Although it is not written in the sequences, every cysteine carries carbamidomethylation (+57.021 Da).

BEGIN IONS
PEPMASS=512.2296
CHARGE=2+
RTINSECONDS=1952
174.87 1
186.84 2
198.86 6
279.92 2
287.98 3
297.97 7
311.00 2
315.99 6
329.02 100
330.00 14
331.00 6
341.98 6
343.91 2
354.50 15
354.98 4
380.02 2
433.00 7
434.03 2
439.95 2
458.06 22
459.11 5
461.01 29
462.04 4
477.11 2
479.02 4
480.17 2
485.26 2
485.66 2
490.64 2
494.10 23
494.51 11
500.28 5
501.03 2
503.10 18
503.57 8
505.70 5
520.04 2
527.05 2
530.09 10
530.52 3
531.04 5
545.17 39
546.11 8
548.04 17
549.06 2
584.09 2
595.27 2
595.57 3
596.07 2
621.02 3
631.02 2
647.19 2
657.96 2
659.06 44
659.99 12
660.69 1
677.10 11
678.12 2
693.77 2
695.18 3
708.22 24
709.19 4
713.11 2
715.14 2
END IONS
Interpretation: EWYSEPGR (prob. 99%)
Monoisotopic mass: 1022.4458 Da | Error: -1.1 ppm | Intensity explained: 60% | Backbone bonds with an ion: 4 of 7 | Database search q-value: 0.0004 | Precursor neutral mass: 1022.445 Da
What each peak is: {"287.98": "a2", "297.97": "b2-H2O", "315.99": "b2", "329.02": "y3", "354.50": "y6^2+", "458.06": "y4", "459.11": "y4 isotope", "461.01": "b3-H2O", "462.04": "b3-H2O isotope", "479.02": "b3", "503.10": "precursor-H2O^2+", "527.05": "y5-H2O", "545.17": "y5", "546.11": "y5 isotope", "548.04": "b4-H2O", "549.06": "b4-H2O isotope", "677.10": "b5-H2O", "678.12": "b5-H2O isotope", "695.18": "b5", "708.22": "y6", "709.19": "y6 isotope"}

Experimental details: Organism(s): Rhizobium cf. leguminosarum. The study examines how Rhizobium leguminosarum metabolises sulfoquinovose by comparing whole-cell proteomes of cultures grown with and without sulfoquinovose. Five biological replicates per growth condition were analysed by label-free quantification. Conditions of this sample: material: whole cell lysate; treatment: sulfoquinovose. The digestion used trypsin. Peptides were fragmented with CID and the spectra were recorded on LTQ Orbitrap Elite. The fragment scans are low resolution (about ±0.5 m/z).